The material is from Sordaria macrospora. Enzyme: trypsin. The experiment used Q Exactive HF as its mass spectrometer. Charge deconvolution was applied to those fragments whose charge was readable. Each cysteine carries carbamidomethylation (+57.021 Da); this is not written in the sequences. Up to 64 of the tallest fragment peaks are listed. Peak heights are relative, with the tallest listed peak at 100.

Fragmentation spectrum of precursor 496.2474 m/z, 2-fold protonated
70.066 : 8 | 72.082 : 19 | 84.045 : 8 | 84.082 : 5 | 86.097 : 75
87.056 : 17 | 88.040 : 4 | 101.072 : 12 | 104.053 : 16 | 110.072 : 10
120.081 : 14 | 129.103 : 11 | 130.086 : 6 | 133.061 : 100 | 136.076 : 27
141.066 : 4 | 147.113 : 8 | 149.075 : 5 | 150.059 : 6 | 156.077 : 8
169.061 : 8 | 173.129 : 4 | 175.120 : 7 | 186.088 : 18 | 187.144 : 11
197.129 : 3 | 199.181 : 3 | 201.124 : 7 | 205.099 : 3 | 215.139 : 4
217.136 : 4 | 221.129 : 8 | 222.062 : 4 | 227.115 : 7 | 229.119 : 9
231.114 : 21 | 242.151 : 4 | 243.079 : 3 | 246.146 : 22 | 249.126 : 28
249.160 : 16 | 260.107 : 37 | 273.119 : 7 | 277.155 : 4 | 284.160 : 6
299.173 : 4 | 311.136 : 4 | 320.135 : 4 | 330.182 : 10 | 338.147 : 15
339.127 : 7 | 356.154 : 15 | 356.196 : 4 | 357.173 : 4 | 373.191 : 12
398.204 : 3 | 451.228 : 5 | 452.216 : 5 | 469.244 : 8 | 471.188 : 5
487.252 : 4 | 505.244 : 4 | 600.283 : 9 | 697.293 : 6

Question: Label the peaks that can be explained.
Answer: 84.045 = immonium Q-NH3; 86.097 = immonium L/I; 87.056 = immonium N; 101.072 = immonium Q; 104.053 = immonium M; 133.061 = y1; 169.061 = b2-NH3; 186.088 = b2; 187.144 = int. TI-CO; 197.129 = int. TI-H2O; 215.139 = int. TI; 229.119 = y2-NH3; 242.151 = int. QL; 246.146 = y2; 260.107 = int. MQ; 273.119 = b3; 356.154 = b4-H2O; 356.196 = y3-H2O; 373.191 = int. IMQ; 469.244 = b5-H2O; 487.252 = b5; 505.244 = y4; 600.283 = b6-H2O

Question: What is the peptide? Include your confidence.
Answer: ANSTIMQLN (prob. 98%)